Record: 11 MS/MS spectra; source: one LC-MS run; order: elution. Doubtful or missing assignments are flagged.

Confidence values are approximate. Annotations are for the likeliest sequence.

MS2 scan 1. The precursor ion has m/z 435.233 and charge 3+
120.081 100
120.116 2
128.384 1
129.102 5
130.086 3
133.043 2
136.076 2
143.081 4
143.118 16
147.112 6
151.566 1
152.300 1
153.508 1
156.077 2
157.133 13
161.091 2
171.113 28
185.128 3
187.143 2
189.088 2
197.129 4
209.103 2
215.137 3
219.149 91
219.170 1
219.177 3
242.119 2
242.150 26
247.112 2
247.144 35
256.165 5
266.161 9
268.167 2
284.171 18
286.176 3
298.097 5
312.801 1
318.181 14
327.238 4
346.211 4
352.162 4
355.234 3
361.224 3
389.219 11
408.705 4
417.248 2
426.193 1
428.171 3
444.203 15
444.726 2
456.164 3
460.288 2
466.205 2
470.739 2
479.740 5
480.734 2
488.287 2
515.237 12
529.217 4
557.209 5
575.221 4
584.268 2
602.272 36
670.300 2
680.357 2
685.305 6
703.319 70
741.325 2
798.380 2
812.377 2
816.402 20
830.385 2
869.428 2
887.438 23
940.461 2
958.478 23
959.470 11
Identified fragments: 147.112 y(1); 284.171 y(2); 444.203 y(3); 515.237 y(4); 602.272 y(5); 703.319 y(6); 352.162 y(6)++; 816.402 y(7); 408.705 y(7)++; 887.438 y(8); 958.478 y(9); 479.740 y(9)++; 247.144 b(2); 346.211 b(3); 417.248 b(4); 488.287 b(5); 129.102 y(1)-H2O; 130.086 y(1)-NH3; 266.161 y(2)-H2O; 426.193 y(3)-H2O; 584.268 y(5)-H2O; 685.305 y(6)-H2O; 869.428 y(8)-H2O; 940.461 y(9)-H2O; 470.739 y(9)-H2O++; 219.149 a(2); 460.288 a(5); 143.081 internal-AA; 143.118 internal-VA-CO; 157.133 internal-AI-CO; 161.091 internal-TS-CO; 171.113 internal-VA; 185.128 internal-AI; 187.143 internal-IT-CO; 189.088 internal-TS; 197.129 internal-IT-H2O; 215.137 internal-IT; 242.150 internal-VAA; 256.165 internal-AAI; 268.167 internal-AIT-H2O; 286.176 internal-AIT; 298.097 internal-C[+57.0215]H; 318.181 internal-FVA; 355.234 internal-VAAI; 389.219 internal-FVAA; 456.164 internal-SAC[+57.0215]H; 120.081 imm F; 133.043 imm C(cam)
Shortlist:
  VFVAAITSAC[+57.0215]HK (prob. 99%)
Mods: carbamidomethylation on C10; Matched intensity: 90%; Bond coverage: 10 of 11; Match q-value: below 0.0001

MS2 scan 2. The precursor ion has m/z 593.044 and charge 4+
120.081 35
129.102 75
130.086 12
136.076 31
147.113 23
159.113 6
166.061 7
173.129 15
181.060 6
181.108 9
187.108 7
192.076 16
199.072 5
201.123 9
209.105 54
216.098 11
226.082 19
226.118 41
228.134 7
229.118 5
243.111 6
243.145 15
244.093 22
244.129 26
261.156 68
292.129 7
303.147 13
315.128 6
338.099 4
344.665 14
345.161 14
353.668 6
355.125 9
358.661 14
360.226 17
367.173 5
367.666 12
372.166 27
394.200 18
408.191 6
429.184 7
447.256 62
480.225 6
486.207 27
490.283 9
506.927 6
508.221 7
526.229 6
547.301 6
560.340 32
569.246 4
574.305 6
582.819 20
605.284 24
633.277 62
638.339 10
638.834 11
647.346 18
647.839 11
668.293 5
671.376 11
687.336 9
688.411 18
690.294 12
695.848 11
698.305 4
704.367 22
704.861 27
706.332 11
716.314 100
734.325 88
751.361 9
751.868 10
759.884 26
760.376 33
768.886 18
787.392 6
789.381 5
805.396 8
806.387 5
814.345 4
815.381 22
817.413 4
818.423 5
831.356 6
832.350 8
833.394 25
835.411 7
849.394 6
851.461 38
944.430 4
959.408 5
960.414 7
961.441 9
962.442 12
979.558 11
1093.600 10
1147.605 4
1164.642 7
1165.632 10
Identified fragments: 147.113 y(1); 261.156 y(2); 360.226 y(3); 447.256 y(4); 560.340 y(5); 851.461 y(7); 979.558 y(8); 490.283 y(8)++; 1093.600 y(9); 547.301 y(9)++; 1164.642 y(10); 582.819 y(10)++; 647.346 y(11)++; 704.367 y(12)++; 768.886 y(13)++; 818.423 y(14)++; 209.105 b(2); 372.166 b(3); 429.184 b(4); 486.207 b(5); 633.277 b(6); 734.325 b(7); 367.666 b(7)++; 833.394 b(8); 962.442 b(9); 129.102 y(1)-H2O; 130.086 y(1)-NH3; 243.145 y(2)-H2O; 244.129 y(2)-NH3; 671.376 y(6)-NH3; 1147.605 y(10)-NH3; 574.305 y(10)-NH3++; 638.339 y(11)-H2O++; 638.834 y(11)-NH3++; 695.848 y(12)-NH3++; 759.884 y(13)-H2O++; 760.376 y(13)-NH3++; 716.314 b(7)-H2O; 358.661 b(7)-H2O++; 815.381 b(8)-H2O; 408.191 b(8)-H2O++; 944.430 b(9)-H2O; 181.108 a(2); 605.284 a(6); 706.332 a(7); 805.396 a(8); 159.113 internal-SV-CO; 173.129 internal-TV-CO; 187.108 internal-SV; 201.123 internal-TV; 216.098 internal-Q[+0.9840]N-CO; 229.118 internal-VQ[+0.9840]; 244.093 internal-Q[+0.9840]N; 292.129 internal-YQ; 315.128 internal-NEA; 120.081 imm F; 136.076 imm Y
Shortlist:
  AHYGGFTVQ[+0.9840]NEANKYQISVNK (prob. 60%)
  AHYGGFTVQN[+0.9840]EANKYQISVNK (prob. 40%)
Too few site-determining ions to place the modification firmly.

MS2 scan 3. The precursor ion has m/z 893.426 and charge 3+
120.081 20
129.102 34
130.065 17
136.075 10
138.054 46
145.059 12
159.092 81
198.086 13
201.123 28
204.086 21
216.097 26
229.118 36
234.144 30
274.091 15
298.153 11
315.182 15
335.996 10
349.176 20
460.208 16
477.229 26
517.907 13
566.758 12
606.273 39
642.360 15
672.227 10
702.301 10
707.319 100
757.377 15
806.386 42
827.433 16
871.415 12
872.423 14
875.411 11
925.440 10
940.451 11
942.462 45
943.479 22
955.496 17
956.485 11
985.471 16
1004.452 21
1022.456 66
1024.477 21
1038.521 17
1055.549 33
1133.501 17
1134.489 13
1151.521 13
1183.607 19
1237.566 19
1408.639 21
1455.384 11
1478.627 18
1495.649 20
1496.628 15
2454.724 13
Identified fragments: 234.144 y(2); 349.176 y(3); 477.229 y(4); 606.273 y(5); 707.319 y(6); 806.386 y(7); 1022.456 y(9); 1237.566 y(11); 1495.649 y(14); 229.118 b(2); 642.360 b(5); 757.377 b(6); 942.462 b(8); 1055.549 b(9); 1183.607 b(10); 129.102 y(1)-H2O; 460.208 y(4)-NH3; 875.411 y(8)-H2O; 1004.452 y(9)-H2O; 1133.501 y(10)-NH3; 566.758 y(10)-H2O++; 1478.627 y(14)-NH3; 925.440 b(8)-NH3; 1038.521 b(9)-NH3; 201.123 a(2); 145.059 internal-SG; 198.086 internal-QS-H2O; 216.097 internal-QS; 315.182 internal-WK; 159.092 imm W
Shortlist:
  VQ[+0.9840]WKVDNALQSGNSQESVTEQDSK (prob. 95%)
Mods: deamidation on Q2; Matched intensity: 68%; Bond coverage: 14 of 23; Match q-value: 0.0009

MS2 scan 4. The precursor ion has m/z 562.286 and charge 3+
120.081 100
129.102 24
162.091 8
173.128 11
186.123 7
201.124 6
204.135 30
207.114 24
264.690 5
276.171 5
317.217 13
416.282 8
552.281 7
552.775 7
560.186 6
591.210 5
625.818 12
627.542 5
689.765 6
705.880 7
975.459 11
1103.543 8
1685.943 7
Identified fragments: 204.135 y(2); 317.217 y(3); 416.282 y(4); 975.459 y(9); 1103.543 y(10); 552.281 y(10)++; 625.818 y(11)++; 129.102 y(1)-H2O; 186.123 y(2)-H2O; 207.114 a(2); 173.128 internal-TV-CO; 201.124 internal-TV; 276.171 internal-FK; 120.081 imm F
Shortlist:
  FSTVFKDDDDVVIGK (prob. 90%)
Mods: none; Matched intensity: 83%; Bond coverage: 6 of 14; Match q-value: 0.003

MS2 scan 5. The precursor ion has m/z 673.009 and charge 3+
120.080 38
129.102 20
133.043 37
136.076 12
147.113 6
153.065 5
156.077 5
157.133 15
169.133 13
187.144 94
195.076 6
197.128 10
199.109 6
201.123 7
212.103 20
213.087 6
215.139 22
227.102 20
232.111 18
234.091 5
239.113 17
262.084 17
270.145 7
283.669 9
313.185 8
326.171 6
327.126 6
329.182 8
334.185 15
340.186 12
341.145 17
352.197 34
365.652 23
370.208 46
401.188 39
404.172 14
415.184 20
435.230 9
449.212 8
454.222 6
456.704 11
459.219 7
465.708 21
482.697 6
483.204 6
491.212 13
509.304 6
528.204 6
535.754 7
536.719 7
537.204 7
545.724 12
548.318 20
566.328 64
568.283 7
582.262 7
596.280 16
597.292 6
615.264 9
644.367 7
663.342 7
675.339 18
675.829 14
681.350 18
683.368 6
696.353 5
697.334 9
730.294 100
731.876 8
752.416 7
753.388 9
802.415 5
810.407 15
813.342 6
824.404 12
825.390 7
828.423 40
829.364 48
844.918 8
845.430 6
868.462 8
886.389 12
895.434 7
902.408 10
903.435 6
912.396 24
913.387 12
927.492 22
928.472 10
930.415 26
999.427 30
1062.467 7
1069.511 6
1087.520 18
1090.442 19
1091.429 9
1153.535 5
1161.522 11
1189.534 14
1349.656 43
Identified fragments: 147.113 y(1); 509.304 y(4); 753.388 y(6); 824.404 y(7); 895.434 y(8); 1153.535 y(10); 1349.656 y(12); 675.339 y(12)++; 731.876 y(13)++; 844.918 y(15)++; 215.139 b(2); 329.182 b(3); 129.102 y(1)-H2O; 197.128 b(2)-H2O; 187.144 a(2); 136.076 imm Y
Shortlist:
  TINPELPVEEAAEDYAKK (prob. 95%)
Mods: none; Matched intensity: 18%; Bond coverage: 10 of 17; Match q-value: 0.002

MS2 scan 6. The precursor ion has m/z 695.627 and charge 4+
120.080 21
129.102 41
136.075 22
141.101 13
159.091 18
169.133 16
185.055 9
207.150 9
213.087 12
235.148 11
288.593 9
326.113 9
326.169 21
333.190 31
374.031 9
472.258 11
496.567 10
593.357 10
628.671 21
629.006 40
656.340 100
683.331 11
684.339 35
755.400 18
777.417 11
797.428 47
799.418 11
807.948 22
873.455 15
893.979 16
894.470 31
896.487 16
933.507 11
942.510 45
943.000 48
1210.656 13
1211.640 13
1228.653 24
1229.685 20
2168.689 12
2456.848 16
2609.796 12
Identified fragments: 333.190 y(2); 656.340 y(5); 755.400 y(6); 807.948 y(13)++; 893.979 y(15)++; 942.510 y(16)++; 628.671 y(16)+++; 472.258 b(4); 684.339 b(6); 797.428 b(7); 896.487 b(8); 129.102 y(1)-H2O; 933.507 y(16)-H2O++; 213.087 internal-PD; 326.169 internal-PDL; 120.080 imm F; 159.091 imm W; 629.006 y(16)+++ 13C
Shortlist:
  M[+15.9949]KPVPDLVPGN[+0.9840]FKSQLQKVPPEWK (prob. 85%)
Mods: oxidation on M1 and deamidation on N11; Matched intensity: 59%; Bond coverage: 9 of 23

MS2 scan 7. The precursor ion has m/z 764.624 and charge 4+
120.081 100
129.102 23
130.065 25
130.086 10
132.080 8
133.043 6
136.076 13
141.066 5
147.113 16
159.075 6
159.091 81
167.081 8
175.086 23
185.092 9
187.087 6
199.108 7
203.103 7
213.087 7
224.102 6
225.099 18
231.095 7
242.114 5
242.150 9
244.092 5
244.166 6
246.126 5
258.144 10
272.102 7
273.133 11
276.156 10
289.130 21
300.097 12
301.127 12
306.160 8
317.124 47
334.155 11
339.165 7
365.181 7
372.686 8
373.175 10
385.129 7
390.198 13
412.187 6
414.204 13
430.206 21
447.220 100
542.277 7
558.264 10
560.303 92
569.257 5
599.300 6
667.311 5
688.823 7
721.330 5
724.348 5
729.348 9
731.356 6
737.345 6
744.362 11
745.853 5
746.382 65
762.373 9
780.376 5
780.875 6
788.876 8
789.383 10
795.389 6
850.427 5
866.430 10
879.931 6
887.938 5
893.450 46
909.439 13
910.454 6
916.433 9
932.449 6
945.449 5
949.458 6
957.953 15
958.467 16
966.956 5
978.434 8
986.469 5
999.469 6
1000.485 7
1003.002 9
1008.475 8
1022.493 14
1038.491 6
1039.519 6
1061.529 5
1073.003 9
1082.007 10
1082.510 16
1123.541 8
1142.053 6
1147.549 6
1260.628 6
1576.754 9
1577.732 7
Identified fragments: 147.113 y(1); 276.156 y(2); 390.198 y(3); 447.220 y(4); 560.303 y(5); 746.382 y(6); 893.450 y(7); 1022.493 y(8); 1123.541 y(9); 317.124 b(2); 430.206 b(3); 558.264 b(4); 721.330 b(5); 688.823 b(11)++; 1576.754 b(13); 788.876 b(13)++; 887.938 b(15)++; 916.433 b(16)++; 966.956 b(17)++; 1082.007 b(19)++; 129.102 y(1)-H2O; 130.086 y(1)-NH3; 258.144 y(2)-H2O; 373.175 y(3)-NH3; 187.087 y(3)-NH3++; 365.181 y(6)-NH3++; 731.356 y(13)-H2O++; 300.097 b(2)-NH3; 957.953 b(17)-H2O++; 1008.475 b(18)-H2O++; 1073.003 b(19)-H2O++; 289.130 a(2); 141.066 internal-TG-H2O; 159.075 internal-TG; 167.081 internal-SP-H2O; 185.092 internal-SP; 199.108 internal-PT; 203.103 internal-TT; 213.087 internal-TE-H2O; 231.095 internal-TE; 242.150 internal-IQ; 244.092 internal-NE; 306.160 internal-FW-CO; 334.155 internal-FW; 120.081 imm F; 136.076 imm Y; 159.091 imm W; 789.383 b(13)++ 13C; 1082.510 b(19)++ 13C
Shortlist:
  NW[+15.9949]IQYKEGFGHLSPTGTTEFWLGNEK (prob. 75%)

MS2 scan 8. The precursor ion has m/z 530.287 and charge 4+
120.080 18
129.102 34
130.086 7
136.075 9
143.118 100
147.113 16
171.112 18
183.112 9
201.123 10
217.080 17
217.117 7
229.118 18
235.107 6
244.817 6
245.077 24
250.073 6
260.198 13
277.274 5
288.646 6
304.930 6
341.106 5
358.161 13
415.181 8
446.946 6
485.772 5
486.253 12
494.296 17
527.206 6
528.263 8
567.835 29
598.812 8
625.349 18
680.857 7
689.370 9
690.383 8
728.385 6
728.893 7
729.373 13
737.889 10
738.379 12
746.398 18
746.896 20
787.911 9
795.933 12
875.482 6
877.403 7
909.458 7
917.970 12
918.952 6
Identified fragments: 147.113 y(1); 260.198 y(2); 494.296 y(8)++; 567.835 y(9)++; 625.349 y(10)++; 689.370 y(11)++; 746.398 y(12)++; 795.933 y(13)++; 917.970 y(15)++; 171.112 b(2); 528.263 b(5); 129.102 y(1)-H2O; 130.086 y(1)-NH3; 680.857 y(11)-NH3++; 737.889 y(12)-NH3++; 909.458 y(15)-NH3++; 143.118 a(2); 201.123 internal-ID-CO; 217.080 internal-DE-CO; 229.118 internal-ID; 245.077 internal-DE; 358.161 internal-IDE; 120.080 imm F; 746.896 y(12)++ 13C
Shortlist:
  GLIDEVNQDFTNRIN[+0.9840]KLK (prob. 50%)
  GLIDEVNQDFTN[+0.9840]RINKLK (prob. 45%)
Too few site-determining ions to place the modification firmly.

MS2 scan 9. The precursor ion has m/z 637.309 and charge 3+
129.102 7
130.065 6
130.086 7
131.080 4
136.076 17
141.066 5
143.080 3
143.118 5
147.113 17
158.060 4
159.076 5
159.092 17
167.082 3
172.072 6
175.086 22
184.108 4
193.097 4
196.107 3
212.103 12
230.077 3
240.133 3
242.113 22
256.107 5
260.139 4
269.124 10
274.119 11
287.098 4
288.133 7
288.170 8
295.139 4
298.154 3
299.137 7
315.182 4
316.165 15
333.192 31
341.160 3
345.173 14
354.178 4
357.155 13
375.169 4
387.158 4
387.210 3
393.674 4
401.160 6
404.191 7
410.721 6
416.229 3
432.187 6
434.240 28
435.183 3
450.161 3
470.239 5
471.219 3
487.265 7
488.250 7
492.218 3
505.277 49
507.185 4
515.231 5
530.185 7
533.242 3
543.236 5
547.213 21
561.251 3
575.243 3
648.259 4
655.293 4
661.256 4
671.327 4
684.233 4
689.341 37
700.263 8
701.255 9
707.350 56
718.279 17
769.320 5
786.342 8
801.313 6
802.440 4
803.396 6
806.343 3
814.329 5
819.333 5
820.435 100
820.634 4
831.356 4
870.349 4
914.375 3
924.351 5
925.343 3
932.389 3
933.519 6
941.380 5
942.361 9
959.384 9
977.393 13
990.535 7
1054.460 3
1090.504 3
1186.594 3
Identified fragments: 147.113 y(1); 333.192 y(2); 434.240 y(3); 505.277 y(4); 707.350 y(5); 354.178 y(5)++; 820.435 y(6); 410.721 y(6)++; 933.519 y(7); 990.535 y(8); 159.076 b(2); 471.219 b(5); 977.393 b(10); 129.102 y(1)-H2O; 130.086 y(1)-NH3; 315.182 y(2)-H2O; 316.165 y(2)-NH3; 416.229 y(3)-H2O; 487.265 y(4)-H2O; 488.250 y(4)-NH3; 689.341 y(5)-H2O; 345.173 y(5)-H2O++; 141.066 b(2)-H2O; 242.113 b(3)-H2O; 959.384 b(10)-H2O; 131.080 a(2); 172.072 internal-NG; 184.108 internal-PN-CO; 212.103 internal-PN; 230.077 internal-DN; 260.139 internal-TW-CO; 269.124 internal-PNG; 274.119 internal-W[+15.9949]A; 287.098 internal-DNG; 288.133 internal-TW; 357.155 internal-W[+15.9949]AT-H2O; 375.169 internal-W[+15.9949]AT; 432.187 internal-PNGY; 450.161 internal-NGYD; 547.213 internal-PNGYD; 661.256 internal-PNGYDN; 136.076 imm Y; 159.092 imm W
Shortlist:
  ASTPNGYDNGIIW[+15.9949]ATWK (prob. 90%)
Mods: oxidation on W13; Matched intensity: 68%; Bond coverage: 10 of 16; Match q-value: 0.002

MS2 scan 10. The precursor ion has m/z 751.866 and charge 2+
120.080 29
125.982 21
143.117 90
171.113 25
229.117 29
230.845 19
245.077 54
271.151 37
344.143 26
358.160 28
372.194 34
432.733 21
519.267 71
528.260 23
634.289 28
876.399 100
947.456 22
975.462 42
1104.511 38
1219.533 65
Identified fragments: 372.194 y(3); 519.267 y(4); 634.289 y(5); 876.399 y(7); 975.462 y(8); 1104.511 y(9); 1219.533 y(10); 171.113 b(2); 528.260 b(5); 271.151 y(2)-H2O; 143.117 a(2); 229.117 internal-ID; 245.077 internal-DE; 344.143 internal-DEV; 358.160 internal-IDE; 120.080 imm F
Shortlist:
  GLIDEVNQDFT[-18.0106]NR (prob. 75%)

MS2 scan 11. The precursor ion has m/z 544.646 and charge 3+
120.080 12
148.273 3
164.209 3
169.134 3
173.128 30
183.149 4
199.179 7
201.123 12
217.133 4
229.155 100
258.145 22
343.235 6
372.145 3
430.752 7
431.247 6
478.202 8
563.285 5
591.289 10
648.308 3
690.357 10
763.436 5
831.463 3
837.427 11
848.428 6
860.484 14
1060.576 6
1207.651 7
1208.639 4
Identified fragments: 229.155 y(2); 201.123 b(2); 258.145 b(3); 848.428 b(8); 1060.576 b(10); 1207.651 b(11); 173.128 a(2); 478.202 internal-PENH; 591.289 internal-PENHI; 690.357 internal-PENHIV; 120.080 imm F
Shortlist:
  SLGLPENHIVFPVPI (prob. 85%)
Mods: none; Matched intensity: 71%; Bond coverage: 6 of 14; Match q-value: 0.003

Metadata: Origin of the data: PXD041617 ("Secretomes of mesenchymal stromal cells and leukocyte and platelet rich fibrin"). The origin of the sample is Homo sapiens. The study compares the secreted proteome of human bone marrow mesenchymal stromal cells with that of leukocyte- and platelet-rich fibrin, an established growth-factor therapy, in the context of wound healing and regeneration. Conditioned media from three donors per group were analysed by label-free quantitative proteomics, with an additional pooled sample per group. Experimental condition: material: L-PRF conditioned medium; extract: conditioned medium, 3 kDa ultrafiltration. Protein digestion was performed with trypsin. Acquisition: HCD on LTQ Orbitrap Elite.